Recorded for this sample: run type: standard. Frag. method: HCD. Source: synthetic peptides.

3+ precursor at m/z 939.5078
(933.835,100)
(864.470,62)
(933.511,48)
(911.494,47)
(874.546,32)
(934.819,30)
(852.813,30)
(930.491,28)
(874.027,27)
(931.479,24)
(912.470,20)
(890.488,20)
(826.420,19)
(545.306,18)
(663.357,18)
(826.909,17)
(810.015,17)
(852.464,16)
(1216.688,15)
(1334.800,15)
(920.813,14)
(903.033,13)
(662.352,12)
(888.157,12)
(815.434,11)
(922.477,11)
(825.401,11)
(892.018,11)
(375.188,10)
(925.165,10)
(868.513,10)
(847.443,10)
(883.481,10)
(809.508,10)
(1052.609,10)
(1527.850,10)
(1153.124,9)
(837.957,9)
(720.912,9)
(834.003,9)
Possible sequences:
1. GPAPSGLDLLHRLLLLDHSLADHLNE	weak
Annotated peaks: parent-NH3+++ at 933.84 | y23+++ at 864.47 | parent-H2O+++ at 933.51 | y3 at 375.19 | b22++ at 1153.12 | b14++ at 720.91 | b16++ at 834.00